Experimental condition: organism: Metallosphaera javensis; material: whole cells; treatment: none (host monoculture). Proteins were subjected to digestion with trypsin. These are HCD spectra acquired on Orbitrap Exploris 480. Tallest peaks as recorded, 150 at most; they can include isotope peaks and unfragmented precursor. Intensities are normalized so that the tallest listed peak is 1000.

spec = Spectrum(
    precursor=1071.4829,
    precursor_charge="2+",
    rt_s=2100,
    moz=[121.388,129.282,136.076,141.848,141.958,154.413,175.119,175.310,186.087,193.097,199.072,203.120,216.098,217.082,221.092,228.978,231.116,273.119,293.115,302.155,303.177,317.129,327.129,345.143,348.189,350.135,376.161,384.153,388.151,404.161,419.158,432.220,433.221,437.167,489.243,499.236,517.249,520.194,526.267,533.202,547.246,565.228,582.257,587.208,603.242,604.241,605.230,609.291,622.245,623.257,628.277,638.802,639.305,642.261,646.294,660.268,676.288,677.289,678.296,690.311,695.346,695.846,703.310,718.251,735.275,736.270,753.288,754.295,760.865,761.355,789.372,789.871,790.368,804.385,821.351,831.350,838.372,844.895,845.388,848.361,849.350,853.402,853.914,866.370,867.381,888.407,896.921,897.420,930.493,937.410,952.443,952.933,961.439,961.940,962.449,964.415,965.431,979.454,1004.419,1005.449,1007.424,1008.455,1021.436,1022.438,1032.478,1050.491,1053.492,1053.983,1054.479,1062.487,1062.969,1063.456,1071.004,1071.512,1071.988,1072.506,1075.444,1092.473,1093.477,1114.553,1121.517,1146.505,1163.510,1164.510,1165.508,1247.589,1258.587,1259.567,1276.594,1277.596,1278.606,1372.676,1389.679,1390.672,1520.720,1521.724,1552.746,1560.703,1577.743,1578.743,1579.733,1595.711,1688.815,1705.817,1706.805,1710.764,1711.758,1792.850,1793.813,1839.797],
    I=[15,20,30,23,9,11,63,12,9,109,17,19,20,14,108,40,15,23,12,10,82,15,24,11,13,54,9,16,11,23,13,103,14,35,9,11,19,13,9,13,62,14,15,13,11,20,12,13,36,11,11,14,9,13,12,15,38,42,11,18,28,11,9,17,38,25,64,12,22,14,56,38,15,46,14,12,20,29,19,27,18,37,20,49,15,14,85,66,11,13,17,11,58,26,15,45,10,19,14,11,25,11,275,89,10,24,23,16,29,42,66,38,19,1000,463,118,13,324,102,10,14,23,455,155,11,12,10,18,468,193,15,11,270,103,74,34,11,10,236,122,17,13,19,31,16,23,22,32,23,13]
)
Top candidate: no confident match
Measured neutral mass: 2140.951 Da